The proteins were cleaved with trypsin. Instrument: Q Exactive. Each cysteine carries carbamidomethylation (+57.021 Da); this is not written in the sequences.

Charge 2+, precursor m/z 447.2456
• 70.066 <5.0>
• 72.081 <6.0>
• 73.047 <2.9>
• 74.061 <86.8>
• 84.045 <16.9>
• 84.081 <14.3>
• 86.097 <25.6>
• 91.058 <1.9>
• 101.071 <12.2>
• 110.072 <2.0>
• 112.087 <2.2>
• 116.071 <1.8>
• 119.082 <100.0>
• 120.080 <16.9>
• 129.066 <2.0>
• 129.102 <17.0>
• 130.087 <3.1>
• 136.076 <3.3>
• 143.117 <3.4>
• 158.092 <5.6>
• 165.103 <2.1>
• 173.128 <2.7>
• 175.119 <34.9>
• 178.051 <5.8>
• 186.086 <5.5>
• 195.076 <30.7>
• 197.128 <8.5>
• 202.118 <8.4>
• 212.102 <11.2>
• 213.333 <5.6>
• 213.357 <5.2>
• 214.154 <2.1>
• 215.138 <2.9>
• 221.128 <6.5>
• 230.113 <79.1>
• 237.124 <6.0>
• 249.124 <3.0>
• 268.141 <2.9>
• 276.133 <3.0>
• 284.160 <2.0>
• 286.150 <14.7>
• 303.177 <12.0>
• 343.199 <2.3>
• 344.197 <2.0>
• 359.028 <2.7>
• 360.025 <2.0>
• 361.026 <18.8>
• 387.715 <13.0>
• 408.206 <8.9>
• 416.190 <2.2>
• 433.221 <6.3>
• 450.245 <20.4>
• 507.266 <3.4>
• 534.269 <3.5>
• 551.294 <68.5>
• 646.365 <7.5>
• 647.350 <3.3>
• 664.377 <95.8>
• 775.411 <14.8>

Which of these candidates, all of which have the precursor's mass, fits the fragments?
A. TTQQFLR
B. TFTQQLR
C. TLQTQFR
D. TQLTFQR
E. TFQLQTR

Answer D: TQLTFQR.

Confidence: high
Fragment ions:
* 74.06 = a1
* 84.05 = imm(Q-NH3)
* 86.10 = imm(L/I)
* 101.07 = imm(Q)
* 112.09 = imm(R-NH3)
* 120.08 = imm(F)
* 158.09 = y1-NH3
* 175.12 = y1
* 197.13 = internal-LT-H2O
* 202.12 = a2
* 212.10 = b2-H2O
* 215.14 = internal-LT
* 221.13 = internal-TF-CO
* 230.11 = b2
* 249.12 = internal-TF
* 276.13 = internal-FQ
* 286.15 = y2-NH3
* 303.18 = y2
* 343.20 = b3
* 387.72 = y6-H2O²⁺
* 433.22 = y3-NH3
* 450.25 = y3
* 534.27 = y4-NH3
* 551.29 = y4
* 646.37 = y5-H2O
* 647.35 = y5-NH3
* 664.38 = y5
* 775.41 = y6-NH3